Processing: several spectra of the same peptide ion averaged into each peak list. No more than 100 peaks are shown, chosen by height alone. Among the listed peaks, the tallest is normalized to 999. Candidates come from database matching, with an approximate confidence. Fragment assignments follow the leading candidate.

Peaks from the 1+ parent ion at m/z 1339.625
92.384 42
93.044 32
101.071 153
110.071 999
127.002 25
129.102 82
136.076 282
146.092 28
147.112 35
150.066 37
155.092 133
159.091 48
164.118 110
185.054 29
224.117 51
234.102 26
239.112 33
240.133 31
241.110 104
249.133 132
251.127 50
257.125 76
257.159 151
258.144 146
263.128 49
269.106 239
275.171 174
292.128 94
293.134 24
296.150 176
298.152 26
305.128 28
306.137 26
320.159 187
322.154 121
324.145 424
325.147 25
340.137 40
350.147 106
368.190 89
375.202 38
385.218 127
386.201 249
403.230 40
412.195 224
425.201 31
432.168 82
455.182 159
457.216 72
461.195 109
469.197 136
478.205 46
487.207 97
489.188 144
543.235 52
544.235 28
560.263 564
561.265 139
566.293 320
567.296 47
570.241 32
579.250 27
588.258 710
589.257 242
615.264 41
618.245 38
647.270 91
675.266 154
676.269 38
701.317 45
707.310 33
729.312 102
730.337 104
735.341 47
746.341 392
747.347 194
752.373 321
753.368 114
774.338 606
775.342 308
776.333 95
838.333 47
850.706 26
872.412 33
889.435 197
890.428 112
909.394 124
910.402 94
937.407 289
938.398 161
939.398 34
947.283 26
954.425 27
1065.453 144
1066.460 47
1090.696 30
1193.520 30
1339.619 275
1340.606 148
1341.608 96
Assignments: {"147.112": "y1 +K", "275.171": "y2 +Q", "403.230": "y3 +Q", "566.293": "y4 +Y", "752.373": "y5 +W", "889.435": "y6 +H", "320.159": "b3 +VGY", "588.258": "b5 +MH", "774.338": "b6 +W", "937.407": "b7 +Y", "1065.453": "b8 +Q", "1193.520": "b9 +Q", "257.159": "y2-18", "385.218": "y3-18", "735.341": "y5-17", "872.412": "y6-17", "570.241": "b5-18", "129.102": "a2", "560.263": "a5", "746.341": "a6", "909.394": "a7", "1339.619": "parent", "241.110": "int MH-28", "257.125": "int QQ", "269.106": "int MH", "292.128": "int YQ", "296.150": "int HW-28", "322.154": "int WY-28", "324.145": "int HW", "350.147": "int WY", "432.168": "int YMH", "455.182": "int MHW", "478.205": "int WYQ", "487.207": "int HWY", "489.188": "int GYMH", "615.264": "int HWYQ", "618.245": "int YMHW", "101.071": "Q immonium", "110.071": "H immonium", "136.076": "Y immonium", "159.091": "W immonium", "293.134": "int YQ+i", "325.147": "int HW+i", "561.265": "a5+i", "567.296": "y4+i", "589.257": "b5+i", "747.347": "a6+i", "753.368": "y5+i", "775.342": "b6+i", "776.333": "b6+2i", "890.428": "y6+i", "910.402": "a7+i", "938.398": "b7+i", "939.398": "b7+2i", "1066.460": "b8+i", "1340.606": "parent+i", "1341.608": "parent+2i"}
Leading candidate: VGYMHWYQQK
Chance of being right: 99%
Also possible: n/a
Modifications: none; Molecular formula: C63H86N16O15S; Monoisotopic mass: 1338.6179 Da; Order not shown by the fragments: V1-Y3

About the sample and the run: The fragments were produced by HCD.